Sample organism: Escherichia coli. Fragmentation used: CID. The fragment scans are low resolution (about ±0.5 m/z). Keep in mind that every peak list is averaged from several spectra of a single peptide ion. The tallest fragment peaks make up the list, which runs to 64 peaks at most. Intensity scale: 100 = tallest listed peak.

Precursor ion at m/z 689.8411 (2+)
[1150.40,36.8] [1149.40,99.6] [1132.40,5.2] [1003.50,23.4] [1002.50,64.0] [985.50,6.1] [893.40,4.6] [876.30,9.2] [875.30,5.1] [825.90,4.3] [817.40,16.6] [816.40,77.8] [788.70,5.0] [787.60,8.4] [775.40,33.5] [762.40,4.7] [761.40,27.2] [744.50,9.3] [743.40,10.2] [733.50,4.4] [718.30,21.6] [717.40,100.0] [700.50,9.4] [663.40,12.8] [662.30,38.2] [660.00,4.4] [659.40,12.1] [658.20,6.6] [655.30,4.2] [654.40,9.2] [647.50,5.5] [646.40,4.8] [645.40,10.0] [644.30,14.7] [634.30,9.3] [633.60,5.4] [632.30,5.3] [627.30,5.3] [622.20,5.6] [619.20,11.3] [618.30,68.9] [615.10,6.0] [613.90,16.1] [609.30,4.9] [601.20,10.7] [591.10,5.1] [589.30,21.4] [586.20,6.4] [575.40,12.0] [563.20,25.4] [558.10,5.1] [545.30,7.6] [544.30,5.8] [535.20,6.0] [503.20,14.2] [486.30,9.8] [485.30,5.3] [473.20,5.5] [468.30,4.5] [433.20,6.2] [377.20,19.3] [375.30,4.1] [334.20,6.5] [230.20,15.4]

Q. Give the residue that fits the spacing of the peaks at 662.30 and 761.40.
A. That is a gap of 99.10, so it matches valine (V) (residue mass 99.07).

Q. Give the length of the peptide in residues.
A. Number of residues: 11.

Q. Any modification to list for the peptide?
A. No reportable modification.

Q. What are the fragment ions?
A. y3 at 375.30 | y4 at 503.20 | y5 at 618.30 | y6 at 717.40 | y7 at 816.40 | y8 at 1002.50 | y9 at 1149.40 | y9(2+) at 575.40 | b2 at 230.20 | b3 at 377.20 | b4 at 563.20 | b5 at 662.30 | b6 at 761.40 | b7 at 876.30 | y4-H2O at 485.30 | y4-NH3 at 486.30 | y5-NH3 at 601.20 | y8-NH3 at 985.50 | b4-H2O at 545.30 | b5-H2O at 644.30 | b6-H2O at 743.40 | a4 at 535.20 | a5 at 634.30 | a6 at 733.50 | y5 13C at 619.20 | b5 13C at 663.40 | y6 13C at 718.30 | b6 13C at 762.40 | y7 13C at 817.40 | y8 13C at 1003.50 | y9 13C at 1150.40

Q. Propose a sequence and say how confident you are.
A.
1. TQFWVVDQNNK	99%

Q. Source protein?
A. Signal transduction histidine-protein kinase BaeS (baeS, P30847), residues 105 to 115.